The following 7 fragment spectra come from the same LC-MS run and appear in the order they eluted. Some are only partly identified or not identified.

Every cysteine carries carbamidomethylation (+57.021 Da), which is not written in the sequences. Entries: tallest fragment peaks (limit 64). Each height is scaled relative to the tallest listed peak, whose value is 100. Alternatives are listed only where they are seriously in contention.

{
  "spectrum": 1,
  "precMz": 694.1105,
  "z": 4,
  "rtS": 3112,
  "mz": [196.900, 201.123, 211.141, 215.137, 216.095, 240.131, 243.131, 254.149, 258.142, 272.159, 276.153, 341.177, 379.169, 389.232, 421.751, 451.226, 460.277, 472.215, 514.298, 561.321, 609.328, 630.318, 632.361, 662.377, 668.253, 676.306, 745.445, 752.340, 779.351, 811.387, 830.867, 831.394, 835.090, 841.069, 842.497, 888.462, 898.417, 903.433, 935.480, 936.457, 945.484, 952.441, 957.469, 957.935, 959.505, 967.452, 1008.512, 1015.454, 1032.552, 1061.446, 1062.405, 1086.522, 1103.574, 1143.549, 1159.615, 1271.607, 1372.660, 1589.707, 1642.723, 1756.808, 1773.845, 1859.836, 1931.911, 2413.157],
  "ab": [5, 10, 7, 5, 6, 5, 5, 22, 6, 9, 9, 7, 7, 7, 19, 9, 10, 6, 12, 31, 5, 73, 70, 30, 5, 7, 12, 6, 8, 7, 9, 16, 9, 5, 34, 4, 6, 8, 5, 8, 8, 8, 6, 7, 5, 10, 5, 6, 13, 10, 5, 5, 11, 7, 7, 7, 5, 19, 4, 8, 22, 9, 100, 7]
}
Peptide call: ASLASSQLLHQQHTGAGEDPLATALEK, probability 90%
Theoretical neutral mass: 2772.4042 Da
Bonds covered: 9 of 26
Protein's organism: Sordaria macrospora
Neutral mass: 2772.413 Da
Order not shown by the fragments: A1-L3, A4-L8, L9-D19, E26-K27
Interpreted peaks: 201.123 (internal SL), 211.141 (internal PL), 215.137 (internal LE-CO), 216.095 (internal SQ), 243.131 (internal LE), 254.149 (b3-H2O), 258.142 (y2-H2O), 272.159 (b3), 276.153 (y2), 389.232 (y3), 421.751 (y8^2+), 460.277 (y4), 561.321 (y5), 632.361 (y6), 745.445 (y7), 842.497 (y8), 957.469 (b19-H2O^2+), 957.935 (b19-NH3^2+), 1008.512 (y19^2+), 1931.911 (b19)

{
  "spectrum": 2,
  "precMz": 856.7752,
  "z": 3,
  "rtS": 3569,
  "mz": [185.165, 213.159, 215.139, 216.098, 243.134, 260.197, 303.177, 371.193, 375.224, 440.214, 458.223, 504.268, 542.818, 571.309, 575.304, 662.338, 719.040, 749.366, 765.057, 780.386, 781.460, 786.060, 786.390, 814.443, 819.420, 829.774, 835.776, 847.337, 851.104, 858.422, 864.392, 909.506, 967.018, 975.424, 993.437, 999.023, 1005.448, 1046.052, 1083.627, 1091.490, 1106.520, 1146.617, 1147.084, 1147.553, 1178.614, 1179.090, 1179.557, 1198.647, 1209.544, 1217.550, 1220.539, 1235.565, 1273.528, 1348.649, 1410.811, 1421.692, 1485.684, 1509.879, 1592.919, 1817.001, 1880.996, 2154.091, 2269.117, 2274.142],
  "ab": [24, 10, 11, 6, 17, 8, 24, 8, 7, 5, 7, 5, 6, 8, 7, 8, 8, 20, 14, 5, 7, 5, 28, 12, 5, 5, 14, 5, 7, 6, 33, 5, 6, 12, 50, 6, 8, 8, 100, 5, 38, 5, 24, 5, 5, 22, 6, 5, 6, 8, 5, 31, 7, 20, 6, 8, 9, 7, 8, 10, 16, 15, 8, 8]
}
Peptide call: LVSDGTDSHM(+15.99)VLVDLRPLSVDGAR, probability 90%
Theoretical neutral mass: 2567.3014 Da
Bonds covered: 10 of 23
Protein's organism: Sordaria macrospora
Neutral mass: 2567.304 Da
Order not shown by the fragments: L1-V2, G5-D7, S8-M10, L12-V13, L15-R16, P17-D21, G22-R24
Interpreted peaks: 185.165 (a2), 213.159 (b2), 303.177 (y3), 786.060 (y22^3+), 814.443 (y8), 851.104 (prec-NH3^3+), 1083.627 (y10), 1198.647 (y11), 1410.811 (y13), 1421.692 (b14-CH4SO), 1485.684 (b14), 1509.879 (y14), 1592.919 (y15-CH4SO), 1817.001 (y17-CH4SO), 1880.996 (y17), 2154.091 (y20), 2269.117 (y21)
Probably co-isolated: IEQSLSEAM(+15.99)SQLEIEDSSAEDLK (3+), giving 243.134 (b2), 260.197 (y2), 371.193 (b3), 375.224 (y3), 458.223 (b4), 504.268 (y4), 571.309 (b5), 575.304 (y5), 662.338 (y6), 749.366 (y7), 858.422 (b8), 864.392 (y8), 993.437 (y9), 1005.448 (b9), 1106.520 (y10), 1220.539 (b11), 1235.565 (y11), 1348.649 (y12)

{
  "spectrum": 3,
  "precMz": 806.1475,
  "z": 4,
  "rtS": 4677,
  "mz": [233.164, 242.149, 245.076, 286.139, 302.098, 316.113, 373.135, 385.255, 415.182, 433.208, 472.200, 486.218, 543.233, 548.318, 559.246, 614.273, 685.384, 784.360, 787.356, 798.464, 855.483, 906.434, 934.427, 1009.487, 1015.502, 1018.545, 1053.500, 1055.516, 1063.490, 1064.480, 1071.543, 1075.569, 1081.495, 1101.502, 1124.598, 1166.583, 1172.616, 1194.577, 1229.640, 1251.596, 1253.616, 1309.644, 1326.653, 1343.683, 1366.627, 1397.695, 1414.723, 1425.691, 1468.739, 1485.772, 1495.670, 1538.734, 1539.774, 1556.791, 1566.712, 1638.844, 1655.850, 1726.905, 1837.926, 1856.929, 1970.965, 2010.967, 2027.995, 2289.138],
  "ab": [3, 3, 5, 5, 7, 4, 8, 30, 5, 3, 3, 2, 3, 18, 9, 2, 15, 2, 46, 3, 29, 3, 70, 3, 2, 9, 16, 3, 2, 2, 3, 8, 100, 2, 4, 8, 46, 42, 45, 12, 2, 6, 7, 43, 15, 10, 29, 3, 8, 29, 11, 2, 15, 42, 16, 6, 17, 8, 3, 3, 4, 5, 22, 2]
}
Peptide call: RGTEDLDFFIGDEAVAAANGPGYGLHYPIR, probability 99%
Theoretical neutral mass: 3220.5578 Da
Bonds covered: 21 of 29
Protein's organism: Sordaria macrospora
Neutral mass: 3220.561 Da
Order not shown by the fragments: R1-D5, L6-D7, P28-R30
Interpreted peaks: 242.149 (internal AVA), 245.076 (internal ED), 286.139 (internal IGD), 302.098 (internal GDE), 316.113 (internal DEA), 373.135 (internal GDEA), 385.255 (y3), 415.182 (internal IGDE), 433.208 (internal FIGD), 548.318 (y4), 559.246 (b5), 685.384 (y5), 787.356 (b7), 798.464 (y6), 855.483 (y7), 906.434 (a8), 934.427 (b8), 1018.545 (y8), 1053.500 (a9), 1063.490 (b9-H2O), 1075.569 (y9), 1081.495 (b9), 1166.583 (a10), 1172.616 (y10), 1194.577 (b10), 1229.640 (y11), 1251.596 (b11), 1326.653 (y12-NH3), 1343.683 (y12), 1366.627 (b12), 1397.695 (y13-NH3), 1414.723 (y13), 1468.739 (y14-NH3), 1495.670 (b13), 1539.774 (y15-NH3), 1556.791 (y15), 1566.712 (b14), 1638.844 (y16-NH3), 1655.850 (y16), 1726.905 (y17), 1837.926 (y18-H2O), 1970.965 (y19), 2010.967 (y20-NH3), 2027.995 (y20)

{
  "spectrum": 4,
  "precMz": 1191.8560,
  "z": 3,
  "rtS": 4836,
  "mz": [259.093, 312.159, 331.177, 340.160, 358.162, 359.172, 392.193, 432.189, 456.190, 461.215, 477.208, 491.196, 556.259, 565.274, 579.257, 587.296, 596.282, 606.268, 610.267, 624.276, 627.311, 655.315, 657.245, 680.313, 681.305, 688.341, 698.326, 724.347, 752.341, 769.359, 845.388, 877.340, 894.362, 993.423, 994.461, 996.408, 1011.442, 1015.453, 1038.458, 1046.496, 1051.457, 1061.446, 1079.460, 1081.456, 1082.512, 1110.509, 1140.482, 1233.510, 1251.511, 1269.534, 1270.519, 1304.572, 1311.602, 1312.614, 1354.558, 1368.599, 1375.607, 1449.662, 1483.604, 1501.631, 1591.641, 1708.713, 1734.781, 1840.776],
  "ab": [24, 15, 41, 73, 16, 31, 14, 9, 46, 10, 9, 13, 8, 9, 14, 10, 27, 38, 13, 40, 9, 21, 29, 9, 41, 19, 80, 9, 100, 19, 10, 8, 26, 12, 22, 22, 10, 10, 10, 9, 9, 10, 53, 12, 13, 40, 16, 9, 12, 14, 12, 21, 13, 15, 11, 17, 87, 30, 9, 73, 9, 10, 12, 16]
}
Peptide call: FYGAGGAPPGGM(+15.99)PGAAPGGFPGGQPGADSNDGPTVEEVD, probability 60%
Neutral mass: 3572.546 Da
Interpreted peaks: 340.160 (internal PGGQ), 358.162 (internal VEE), 359.172 (internal PGGF), 456.190 (internal PPGGM(+15.99)), 491.196 (y4), 556.259 (internal PTVEE), 596.282 (a7), 606.268 (b7-H2O), 624.276 (b7), 845.388 (y8), 1061.446 (b12-H2O), 1079.460 (b12), 1304.572 (b15), 1311.602 (b16-CH4SO), 1312.614 (b16-CH4SO isotope), 1375.607 (b16), 1483.604 (y15-H2O), 1501.631 (y15), 1840.776 (y19)

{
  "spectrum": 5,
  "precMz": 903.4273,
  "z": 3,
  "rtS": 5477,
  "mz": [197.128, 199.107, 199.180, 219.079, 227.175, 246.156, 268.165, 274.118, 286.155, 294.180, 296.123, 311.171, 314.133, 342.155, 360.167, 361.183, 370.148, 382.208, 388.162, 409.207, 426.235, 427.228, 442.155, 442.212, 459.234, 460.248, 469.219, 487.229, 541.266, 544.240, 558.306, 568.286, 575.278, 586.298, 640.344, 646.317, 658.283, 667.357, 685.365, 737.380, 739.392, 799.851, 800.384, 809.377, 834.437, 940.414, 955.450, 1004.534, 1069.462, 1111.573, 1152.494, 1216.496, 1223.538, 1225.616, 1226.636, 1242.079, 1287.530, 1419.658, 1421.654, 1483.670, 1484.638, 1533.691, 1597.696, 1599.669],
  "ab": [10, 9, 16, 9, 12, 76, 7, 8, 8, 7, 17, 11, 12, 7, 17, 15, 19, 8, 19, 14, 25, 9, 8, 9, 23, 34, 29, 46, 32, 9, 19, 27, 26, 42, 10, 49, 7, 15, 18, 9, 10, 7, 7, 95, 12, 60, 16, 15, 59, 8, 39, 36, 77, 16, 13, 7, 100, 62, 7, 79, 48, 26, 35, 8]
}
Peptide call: GGSWVVVDPTINPVAM(+15.99)EMYADVDAR, probability 99%
Theoretical neutral mass: 2707.2622 Da
Bonds covered: 17 of 24
Protein's organism: Sordaria macrospora
Neutral mass: 2707.260 Da
Order not shown by the fragments: G1-W4, P9-I11, P13-V14, A24-R25
Interpreted peaks: 197.128 (internal PV), 199.107 (internal PT), 219.079 (internal AM(+15.99)), 246.156 (y2), 268.165 (internal PVA), 274.118 (internal SW), 286.155 (internal WV), 296.123 (internal DPT-H2O), 311.171 (internal NPV), 314.133 (internal DPT), 360.167 (a4), 361.183 (y3), 370.148 (b4-H2O), 382.208 (internal NPVA), 388.162 (b4), 426.235 (internal PTIN), 459.234 (a5), 460.248 (y4), 469.219 (b5-H2O), 487.229 (b5), 544.240 (internal PVAM(+15.99)E), 558.306 (a6), 568.286 (b6-H2O), 575.278 (y5), 586.298 (b6), 646.317 (y6), 667.357 (b7-H2O), 685.365 (b7), 800.384 (b8), 809.377 (y7), 940.414 (y8), 1069.462 (y9), 1111.573 (b11), 1152.494 (y10-CH4SO), 1216.496 (y10), 1223.538 (y11-CH4SO), 1225.616 (b12), 1287.530 (y11), 1419.658 (y13-CH4SO), 1483.670 (y13), 1533.691 (y14-CH4SO), 1597.696 (y14)

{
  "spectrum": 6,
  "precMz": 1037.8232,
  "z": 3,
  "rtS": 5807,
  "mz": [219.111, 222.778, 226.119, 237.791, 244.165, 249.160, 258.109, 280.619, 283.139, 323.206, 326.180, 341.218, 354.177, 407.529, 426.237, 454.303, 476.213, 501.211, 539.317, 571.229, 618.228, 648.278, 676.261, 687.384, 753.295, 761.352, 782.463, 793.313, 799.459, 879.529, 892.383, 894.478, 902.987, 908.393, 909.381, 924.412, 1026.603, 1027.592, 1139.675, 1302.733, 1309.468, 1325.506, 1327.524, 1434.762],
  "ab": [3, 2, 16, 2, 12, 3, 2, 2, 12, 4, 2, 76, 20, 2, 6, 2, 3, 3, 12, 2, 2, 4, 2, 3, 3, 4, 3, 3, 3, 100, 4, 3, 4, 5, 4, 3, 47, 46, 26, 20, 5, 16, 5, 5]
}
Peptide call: AFEQM(+15.99)EGVECGAPQGAMYLFPTINLPPK, probability 50% or AFEQMEGVECGAPQGAM(+15.99)YLFPTINLPPK, probability 35%
These differ only in where the modification sits.
Protein's organism: Sordaria macrospora
Neutral mass: 3110.448 Da
Interpreted peaks, assuming the first: 219.111 (b2), 226.119 (internal PQ), 244.165 (y2), 258.109 (internal EQ), 283.139 (internal PQG), 323.206 (y3-H2O), 341.218 (y3), 354.177 (internal GAPQ), 426.237 (internal PTIN), 454.303 (y4), 476.213 (b4), 539.317 (internal PTINL), 648.278 (internal PQGAMY), 782.463 (y7), 879.529 (y8), 908.393 (b8), 1026.603 (y9), 1139.675 (y10), 1302.733 (y11), 1325.506 (b12)

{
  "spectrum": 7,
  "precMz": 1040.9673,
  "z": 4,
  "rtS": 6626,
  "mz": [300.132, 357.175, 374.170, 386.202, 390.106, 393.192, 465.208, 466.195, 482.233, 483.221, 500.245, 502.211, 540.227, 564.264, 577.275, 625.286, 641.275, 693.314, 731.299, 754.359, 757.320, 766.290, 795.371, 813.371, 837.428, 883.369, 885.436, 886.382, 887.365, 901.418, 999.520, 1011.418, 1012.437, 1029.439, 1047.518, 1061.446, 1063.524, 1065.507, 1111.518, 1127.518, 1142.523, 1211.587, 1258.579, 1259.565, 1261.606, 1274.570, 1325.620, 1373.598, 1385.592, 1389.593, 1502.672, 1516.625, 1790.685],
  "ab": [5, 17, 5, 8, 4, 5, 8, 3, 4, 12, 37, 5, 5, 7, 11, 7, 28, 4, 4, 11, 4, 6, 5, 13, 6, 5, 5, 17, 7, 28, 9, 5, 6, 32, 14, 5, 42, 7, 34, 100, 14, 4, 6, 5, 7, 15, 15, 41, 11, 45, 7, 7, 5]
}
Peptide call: SLGQNPSESELQDMINEVDADNNGTIDFPEFLTM(+15.99)M(+15.99)AR, probability 90%
Theoretical neutral mass: 4159.8297 Da
Bonds covered: 15 of 36
Protein's organism: Sordaria macrospora
Neutral mass: 4159.840 Da
Order not shown by the fragments: S1-Q4, P6-E8, S9-E10, Q12-D13, M14-T25, P29-E30, M35-R37
Interpreted peaks: 300.132 (internal GQN), 357.175 (internal LQD), 374.170 (internal FPE), 386.202 (b4), 393.192 (y3), 482.233 (b5-H2O), 483.221 (b5-NH3), 500.245 (b5), 540.227 (y4), 564.264 (y9^2+), 577.275 (y5-CH4SO), 641.275 (y5), 754.359 (y6), 795.371 (b8-H2O), 813.371 (b8), 837.428 (y7-CH4SO), 883.369 (b9-NH3), 901.418 (y7), 1011.418 (b10-H2O), 1012.437 (b10-NH3), 1029.439 (b10), 1063.524 (y9-CH4SO), 1127.518 (y9), 1142.523 (b11), 1274.570 (y10), 1325.620 (y11-CH4SO), 1385.592 (b13), 1389.593 (y11), 1502.672 (y12)

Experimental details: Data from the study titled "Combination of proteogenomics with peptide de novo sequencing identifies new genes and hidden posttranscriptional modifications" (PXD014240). Sample source (organism): Sordaria macrospora. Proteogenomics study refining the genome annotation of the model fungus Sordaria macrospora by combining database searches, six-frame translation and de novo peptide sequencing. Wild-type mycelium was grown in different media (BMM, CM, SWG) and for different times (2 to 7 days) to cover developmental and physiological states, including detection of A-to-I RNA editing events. Protein cleavage by trypsin.